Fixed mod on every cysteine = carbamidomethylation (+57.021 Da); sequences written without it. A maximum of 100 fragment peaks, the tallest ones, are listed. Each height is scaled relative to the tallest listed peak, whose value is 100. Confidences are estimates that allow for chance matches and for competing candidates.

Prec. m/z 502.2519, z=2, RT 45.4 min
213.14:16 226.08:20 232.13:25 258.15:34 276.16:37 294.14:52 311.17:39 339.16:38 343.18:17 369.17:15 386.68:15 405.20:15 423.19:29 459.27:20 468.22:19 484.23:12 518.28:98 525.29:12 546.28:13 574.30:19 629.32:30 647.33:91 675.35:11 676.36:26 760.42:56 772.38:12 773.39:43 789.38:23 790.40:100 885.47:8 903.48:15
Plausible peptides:
- ENLELEEK (medium, 70%)
- ENLEIEEK (very low, 25%)
I/L variants: identical fragment masses.
Measured neutral mass: 1002.489 Da
Ion assignments under the best match: y4+ at 518.28 | y5+ at 647.33 | y6+ at 760.42 | y2+ at 276.16 | y2-H2O+ at 258.15 | y5-H2O+ at 629.32 | b2-H2O+ at 226.08 | b4-H2O+ at 468.22 | y3+ at 405.20

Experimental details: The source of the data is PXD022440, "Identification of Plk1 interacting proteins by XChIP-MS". The sample was prepared from Xenopus laevis. Experimental condition: material: chromatin immunoprecipitate from sperm nuclei replicated in egg extract; extract: formaldehyde cross-linked chromatin immunoprecipitation, in-gel tryptic digest. Protease for the digest: trypsin. Analysis was carried out on TripleTOF 4600.